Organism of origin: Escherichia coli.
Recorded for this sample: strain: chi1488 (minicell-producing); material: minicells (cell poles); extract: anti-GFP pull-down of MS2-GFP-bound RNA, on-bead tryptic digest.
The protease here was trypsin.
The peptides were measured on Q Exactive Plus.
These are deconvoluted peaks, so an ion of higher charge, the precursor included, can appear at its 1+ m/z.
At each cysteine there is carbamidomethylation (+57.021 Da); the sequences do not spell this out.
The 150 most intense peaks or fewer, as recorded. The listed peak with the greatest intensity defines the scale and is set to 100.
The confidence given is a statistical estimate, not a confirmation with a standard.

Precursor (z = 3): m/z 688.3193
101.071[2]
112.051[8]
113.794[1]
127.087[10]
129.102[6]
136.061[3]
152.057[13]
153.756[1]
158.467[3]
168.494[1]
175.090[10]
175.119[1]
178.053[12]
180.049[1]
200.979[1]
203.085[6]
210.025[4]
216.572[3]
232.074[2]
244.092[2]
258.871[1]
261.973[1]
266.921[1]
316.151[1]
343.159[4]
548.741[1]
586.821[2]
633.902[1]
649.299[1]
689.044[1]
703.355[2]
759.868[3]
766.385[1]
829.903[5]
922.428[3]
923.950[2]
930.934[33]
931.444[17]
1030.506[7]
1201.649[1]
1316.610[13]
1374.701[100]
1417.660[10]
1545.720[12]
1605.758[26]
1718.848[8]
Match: AMSDLQTPEWVGADCARR (prob. 90%)
Modified residues: only the fixed ones | Molecular formula: C85H135N27O29S2 | Mass error: +0.0 ppm | Intensity explained: 34% | Cleavages seen: 6 of 17 | Observed mass: 2061.936 Da
Peak assignments: 175.119 y1 | 1316.610 y11 | 1417.660 y12 | 1545.720 y13 | 829.903 y14 2+ | 930.934 y16 2+ | 203.085 b2 | 922.428 y16-NH3 2+ | 175.090 a2 | 244.092 internal-GAD | 316.151 internal-SDL | 343.159 internal-VGAD | 101.071 immonium Q | 931.444 y16 2+ 13C